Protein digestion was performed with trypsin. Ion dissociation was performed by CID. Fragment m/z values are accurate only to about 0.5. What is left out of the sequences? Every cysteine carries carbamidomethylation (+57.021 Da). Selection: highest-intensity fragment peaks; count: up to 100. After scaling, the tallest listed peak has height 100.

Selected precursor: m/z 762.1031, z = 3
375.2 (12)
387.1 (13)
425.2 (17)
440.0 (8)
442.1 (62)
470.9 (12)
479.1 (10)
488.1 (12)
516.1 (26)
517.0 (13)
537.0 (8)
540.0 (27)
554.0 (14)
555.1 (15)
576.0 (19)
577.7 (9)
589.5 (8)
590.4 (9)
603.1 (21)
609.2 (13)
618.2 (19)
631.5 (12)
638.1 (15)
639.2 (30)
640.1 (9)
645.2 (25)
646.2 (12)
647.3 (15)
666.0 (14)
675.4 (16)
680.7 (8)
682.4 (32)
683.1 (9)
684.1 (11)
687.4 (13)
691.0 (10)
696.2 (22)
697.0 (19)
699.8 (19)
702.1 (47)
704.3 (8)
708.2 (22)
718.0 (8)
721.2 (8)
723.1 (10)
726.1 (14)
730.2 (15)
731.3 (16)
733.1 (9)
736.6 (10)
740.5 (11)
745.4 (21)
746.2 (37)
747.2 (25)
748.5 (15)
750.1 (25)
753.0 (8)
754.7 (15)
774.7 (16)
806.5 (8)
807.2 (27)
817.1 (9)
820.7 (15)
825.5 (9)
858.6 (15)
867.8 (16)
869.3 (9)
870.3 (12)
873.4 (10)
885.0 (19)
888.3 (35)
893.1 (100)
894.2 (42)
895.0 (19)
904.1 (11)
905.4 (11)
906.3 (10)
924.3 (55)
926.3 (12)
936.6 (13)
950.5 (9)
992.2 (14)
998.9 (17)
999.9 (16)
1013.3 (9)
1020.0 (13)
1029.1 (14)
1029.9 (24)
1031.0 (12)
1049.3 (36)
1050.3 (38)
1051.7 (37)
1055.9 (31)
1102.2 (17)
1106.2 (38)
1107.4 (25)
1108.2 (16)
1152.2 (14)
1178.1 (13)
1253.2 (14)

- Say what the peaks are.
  [(387.1, "y3"), (516.1, "y4"), (645.2, "y5"), (746.2, "y6"), (893.1, "y7"), (992.2, "y8"), (1049.3, "y9"), (1106.2, "y10"), (603.1, "y11^2+"), (675.4, "y13^2+"), (873.4, "y17^2+"), (1029.1, "y20^2+"), (440.0, "b4"), (589.5, "b12^2+"), (618.2, "b13^2+"), (696.2, "b15^2+"), (885.0, "b18^2+"), (998.9, "b20^2+"), (1055.9, "b21^2+"), (646.2, "y5 isotope"), (894.2, "y7 isotope"), (1107.4, "y10 isotope")]

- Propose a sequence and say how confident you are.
  - VKPDVLLGLSGVGGVFTEEVLR (0.99)